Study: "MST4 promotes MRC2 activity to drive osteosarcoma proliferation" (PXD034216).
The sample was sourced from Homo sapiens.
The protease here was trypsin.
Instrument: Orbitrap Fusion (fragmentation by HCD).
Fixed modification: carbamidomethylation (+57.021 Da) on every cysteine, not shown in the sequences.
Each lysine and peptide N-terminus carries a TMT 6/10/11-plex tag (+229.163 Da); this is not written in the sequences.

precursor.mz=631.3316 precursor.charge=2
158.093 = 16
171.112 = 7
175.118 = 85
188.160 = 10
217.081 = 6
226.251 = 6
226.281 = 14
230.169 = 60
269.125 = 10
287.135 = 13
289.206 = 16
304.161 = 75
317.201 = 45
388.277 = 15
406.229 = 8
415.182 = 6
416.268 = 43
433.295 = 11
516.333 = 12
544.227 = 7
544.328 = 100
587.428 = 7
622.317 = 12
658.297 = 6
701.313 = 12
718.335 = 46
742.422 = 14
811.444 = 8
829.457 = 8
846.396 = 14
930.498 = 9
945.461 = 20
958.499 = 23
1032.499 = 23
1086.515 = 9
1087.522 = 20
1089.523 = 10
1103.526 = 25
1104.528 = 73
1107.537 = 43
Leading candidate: SVQPTSEER, 99%
Modifications: only the fixed ones
Chemical formula: C49[13C]4H89N14[15N]O20
Theoretical neutral mass: 1260.6513 Da
Matched intensity: 68%
Bonds covered: 7 of 8
Source protein: Septin-9 (SEPTIN9, Q9UHD8)
Location: 327-335
Measured neutral mass: 1260.649 Da
Order taken from the database: P4-T5
Fragment matches: 158.093 y1-NH3; 175.118 y1; 217.081 internal SE; 230.169 cleaved tag; 287.135 y2-NH3; 289.206 a1; 304.161 y2; 317.201 b1; 388.277 a2; 415.182 internal PTSE; 416.268 b2; 516.333 a3; 544.227 internal PTSEE; 544.328 b3; 701.313 y6-NH3; 718.335 y6; 742.422 b5; 811.444 b6-H2O; 829.457 b6; 846.396 y7; 945.461 y8; 958.499 b7